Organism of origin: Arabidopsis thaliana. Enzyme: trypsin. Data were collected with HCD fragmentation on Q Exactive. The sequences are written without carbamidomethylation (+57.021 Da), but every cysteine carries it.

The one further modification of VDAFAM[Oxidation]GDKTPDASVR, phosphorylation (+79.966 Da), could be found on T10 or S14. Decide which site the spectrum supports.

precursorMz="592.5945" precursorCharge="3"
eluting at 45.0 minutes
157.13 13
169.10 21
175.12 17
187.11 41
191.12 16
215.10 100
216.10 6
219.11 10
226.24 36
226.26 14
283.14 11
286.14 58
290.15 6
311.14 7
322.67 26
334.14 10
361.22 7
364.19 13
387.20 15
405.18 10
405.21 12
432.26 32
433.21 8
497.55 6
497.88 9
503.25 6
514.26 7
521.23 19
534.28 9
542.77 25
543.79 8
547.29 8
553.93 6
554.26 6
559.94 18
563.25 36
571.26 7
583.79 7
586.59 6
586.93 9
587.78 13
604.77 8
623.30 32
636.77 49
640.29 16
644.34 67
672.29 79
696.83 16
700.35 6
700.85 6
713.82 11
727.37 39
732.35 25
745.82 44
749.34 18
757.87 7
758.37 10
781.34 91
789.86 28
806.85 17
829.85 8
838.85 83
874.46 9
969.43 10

T10 is the modified position, so the peptide reads VDAFAM[Oxidation]GDKT[Phospho]PDASVR. The site that agrees with y6 2+ at 322.67, y4 at 432.26 and y6 at 644.34 is T10 and not S14.

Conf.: 99%
Assigned peaks:
b2 215.10
y14 2+ 781.34
y15 2+ 838.85
y12 2+ 672.29
y6 644.34
b3 286.14
y11 2+ 636.77
y13 2+ 745.82
a2 187.11
y7-H3PO4 727.37
y10 2+ 563.25
y12-H3PO4 2+ 623.30
y4 432.26
y15-H3PO4 2+ 789.86
y6 2+ 322.67
y14-H3PO4 2+ 732.35
y14 3+ 521.23
prec-H3PO4 3+ 559.94
y14-CH4SO 2+ 749.34
y1 175.12
y15-CH4SO 2+ 806.85
y12-CH4SO 2+ 640.29
y13-H3PO4 2+ 696.83
internal-AF-CO 191.12
y7-H3PO4 2+ 364.19
y11-H3PO4 2+ 587.78
a4 405.21
y13-CH4SO 2+ 713.82
internal-AF 219.11
internal-DAF 334.14
internal-DAFA 405.18
prec-H2O 3+ 13C 586.93
y13 3+ 13C 497.88
y15-H2O 2+ 829.85
y5 547.29
y11-CH4SO 2+ 604.77
b4 433.21
y3 361.22
y10-H3PO4 2+ 514.26
prec-CH4SO 3+ 571.26
prec-H2O 3+ 586.59
internal-AFA 290.15
y13 3+ 497.55